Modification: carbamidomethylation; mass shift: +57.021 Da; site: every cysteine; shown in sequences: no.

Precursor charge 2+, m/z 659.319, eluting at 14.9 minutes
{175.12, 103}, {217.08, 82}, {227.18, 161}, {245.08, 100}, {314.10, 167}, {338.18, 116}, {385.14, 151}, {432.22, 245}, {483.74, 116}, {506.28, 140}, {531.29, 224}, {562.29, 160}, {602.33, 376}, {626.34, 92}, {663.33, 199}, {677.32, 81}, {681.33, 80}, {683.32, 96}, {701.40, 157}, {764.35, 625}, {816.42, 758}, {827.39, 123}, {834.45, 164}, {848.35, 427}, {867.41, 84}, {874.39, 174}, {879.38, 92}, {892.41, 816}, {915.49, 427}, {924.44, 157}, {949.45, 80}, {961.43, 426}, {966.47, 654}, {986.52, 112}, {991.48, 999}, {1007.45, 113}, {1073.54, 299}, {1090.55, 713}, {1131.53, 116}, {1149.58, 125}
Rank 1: DESAVDVAVGGGGGK
Confidence: very high, 99%
Not ruled out: none
Monoisotopic mass: 1316.6208 Da | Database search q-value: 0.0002 | Precursor neutral mass: 1316.623 Da
Peak assignments:
| m/z | ion |
|---|---|
| 432.22 | y6 |
| 531.29 | y7 |
| 602.33 | y8 |
| 701.40 | y9 |
| 816.42 | y10 |
| 915.49 | y11 |
| 986.52 | y12 |
| 245.08 | b2 |
| 314.10 | b3-H2O |
| 385.14 | b4-H2O |
| 217.08 | a2 |

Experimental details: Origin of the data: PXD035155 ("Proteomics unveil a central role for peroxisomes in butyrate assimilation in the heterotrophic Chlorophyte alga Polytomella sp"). Species: Polytomella sp. SAG 198.80. Conditions of this sample: strain: SAG 198.80; material: cells; medium: HAP medium with acetate (1 gC/L); time: exponential growth phase. Proteins were subjected to digestion with trypsin. For these measurements the instrument was Q Exactive HF.